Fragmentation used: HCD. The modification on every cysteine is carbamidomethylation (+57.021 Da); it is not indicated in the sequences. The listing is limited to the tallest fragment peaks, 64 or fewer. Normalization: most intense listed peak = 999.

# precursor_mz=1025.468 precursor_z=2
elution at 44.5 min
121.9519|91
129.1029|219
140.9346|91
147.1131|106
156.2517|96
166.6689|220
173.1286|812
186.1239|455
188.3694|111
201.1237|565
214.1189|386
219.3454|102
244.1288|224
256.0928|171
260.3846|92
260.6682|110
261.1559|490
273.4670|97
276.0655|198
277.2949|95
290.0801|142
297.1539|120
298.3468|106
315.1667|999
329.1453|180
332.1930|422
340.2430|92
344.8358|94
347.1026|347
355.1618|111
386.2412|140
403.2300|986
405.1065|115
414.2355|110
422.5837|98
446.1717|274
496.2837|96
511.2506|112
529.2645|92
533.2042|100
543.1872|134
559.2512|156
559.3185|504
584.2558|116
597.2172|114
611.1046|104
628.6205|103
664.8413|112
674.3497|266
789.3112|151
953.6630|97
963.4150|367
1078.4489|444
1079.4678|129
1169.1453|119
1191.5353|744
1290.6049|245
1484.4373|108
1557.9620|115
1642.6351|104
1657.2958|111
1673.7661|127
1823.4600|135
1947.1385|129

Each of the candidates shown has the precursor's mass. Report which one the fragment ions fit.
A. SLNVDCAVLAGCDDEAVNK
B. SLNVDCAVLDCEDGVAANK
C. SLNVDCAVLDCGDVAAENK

SLNVDCAVLDCEDGVAANK, listed as B. The number of matched b and y ions is 9 for A, 14 for B and 10 for C.

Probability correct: 0.99
Peak labels: 147.1131 -> y1, 261.1559 -> y2, 332.1930 -> y3, 403.2300 -> y4, 559.3185 -> y6, 674.3497 -> y7, 963.4150 -> y9, 1078.4489 -> y10, 1191.5353 -> y11, 1290.6049 -> y12, 201.1237 -> b2, 315.1667 -> b3, 414.2355 -> b4, 529.2645 -> b5, 129.1029 -> y1-H2O, 244.1288 -> y2-NH3, 297.1539 -> b3-H2O, 511.2506 -> b5-H2O, 173.1286 -> a2, 386.2412 -> a4, 186.1239 -> int. NV-CO, 214.1189 -> int. NV, 276.0655 -> int. DC, 290.0801 -> int. CE, 329.1453 -> int. NVD, 347.1026 -> int. DCA, 405.1065 -> int. DCE, 446.1717 -> int. VDCA